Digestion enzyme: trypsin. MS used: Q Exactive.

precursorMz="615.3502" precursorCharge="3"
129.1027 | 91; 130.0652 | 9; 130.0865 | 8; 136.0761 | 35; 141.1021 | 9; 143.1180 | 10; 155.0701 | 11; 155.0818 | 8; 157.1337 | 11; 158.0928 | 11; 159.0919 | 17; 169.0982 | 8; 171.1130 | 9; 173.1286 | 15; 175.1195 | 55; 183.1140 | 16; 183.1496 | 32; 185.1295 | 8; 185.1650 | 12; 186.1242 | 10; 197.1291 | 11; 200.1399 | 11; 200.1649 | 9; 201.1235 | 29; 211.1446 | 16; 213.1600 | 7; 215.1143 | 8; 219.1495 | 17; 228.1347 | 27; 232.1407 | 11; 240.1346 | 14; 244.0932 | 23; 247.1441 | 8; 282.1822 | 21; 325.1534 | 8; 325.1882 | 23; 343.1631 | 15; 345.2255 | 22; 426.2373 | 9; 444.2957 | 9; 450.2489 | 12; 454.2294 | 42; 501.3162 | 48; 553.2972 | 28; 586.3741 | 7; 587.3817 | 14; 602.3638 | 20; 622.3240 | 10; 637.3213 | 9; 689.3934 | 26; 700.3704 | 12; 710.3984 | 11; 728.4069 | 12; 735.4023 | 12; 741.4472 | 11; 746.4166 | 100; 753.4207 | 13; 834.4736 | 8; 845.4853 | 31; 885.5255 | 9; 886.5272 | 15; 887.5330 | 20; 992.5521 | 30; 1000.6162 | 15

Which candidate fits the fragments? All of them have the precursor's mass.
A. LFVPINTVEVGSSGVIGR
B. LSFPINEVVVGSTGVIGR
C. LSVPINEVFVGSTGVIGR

LSVPINEVFVGSTGVIGR, choice C. Counting the matched b and y ions gives 5 for A, 10 for B and 12 for C.

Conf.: 0.99
Ion assignments: y1 (175.12); y2 (232.14); y3 (345.23); y4 (444.30); y5 (501.32); y6 (602.36); y7 (689.39); y8 (746.42); y9 (845.49); y10 (992.55); b2 (201.12); b7 (753.42); y1-NH3 (158.09); y2-NH3 (215.11); y8-H2O (728.41); b2-H2O (183.11); b3-H2O (282.18); b7-H2O (735.40); b8-H2O (834.47); a2 (173.13); internal IG-CO (143.12); internal IG (171.11); internal PI-CO (183.15); internal VI-CO (185.17); internal VP (197.13); internal IN-CO (200.14); internal PI (211.14); internal VI (213.16); internal VF-CO (219.15); internal IN (228.13); internal NE (244.09); internal VF (247.14); internal NEV-H2O (325.15); internal PIN (325.19); internal NEV (343.16); internal PINE (454.23); internal PINEV (553.30); internal PINEVF (700.37)